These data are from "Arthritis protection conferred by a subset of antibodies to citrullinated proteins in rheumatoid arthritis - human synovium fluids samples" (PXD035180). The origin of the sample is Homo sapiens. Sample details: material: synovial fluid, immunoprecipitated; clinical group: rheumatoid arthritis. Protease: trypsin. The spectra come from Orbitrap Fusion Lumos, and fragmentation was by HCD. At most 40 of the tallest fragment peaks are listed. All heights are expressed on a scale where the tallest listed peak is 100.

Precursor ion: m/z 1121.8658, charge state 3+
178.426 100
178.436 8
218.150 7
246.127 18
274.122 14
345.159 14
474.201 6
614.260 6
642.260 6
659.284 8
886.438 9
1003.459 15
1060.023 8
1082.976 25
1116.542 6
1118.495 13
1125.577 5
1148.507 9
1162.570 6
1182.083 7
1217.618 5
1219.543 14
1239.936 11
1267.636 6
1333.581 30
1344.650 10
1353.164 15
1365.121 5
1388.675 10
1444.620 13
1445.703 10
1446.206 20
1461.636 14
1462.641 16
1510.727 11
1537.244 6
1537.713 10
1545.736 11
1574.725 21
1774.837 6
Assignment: C[+57.0215]LAENAGDVAFVKDVTVLQNTDGNNNEAWAK
Chance of being right: 0.99
Other candidates: nothing close
PTMs: carbamidomethylation on C1 | Chemical formula: C143H223N41O51S | Theoretical neutral mass: 3362.5837 Da | Cleavages seen: 16 of 30 | From protein: Lactotransferrin (LTF, P02788) | Organism: Homo sapiens | Observed mass: 3362.576 Da
Fragment assignments: [(218.150, "y2"), (246.127, "a2"), (274.122, "b2"), (345.159, "b3"), (474.201, "b4"), (642.260, "b6-NH3"), (659.284, "b6"), (886.438, "b17-H2O++"), (1003.459, "y9"), (1118.495, "y10"), (1148.507, "b11"), (1182.083, "y21++"), (1217.618, "y22++"), (1219.543, "y11"), (1333.581, "y12"), (1344.650, "y25-NH3++"), (1353.164, "y25++"), (1388.675, "y26++"), (1444.620, "y13-NH3"), (1445.703, "y27++"), (1446.206, "y27++ M+1"), (1461.636, "y13"), (1462.641, "y13 M+1"), (1537.244, "y29-NH3++"), (1545.736, "y29++"), (1574.725, "y14"), (1774.837, "y16")]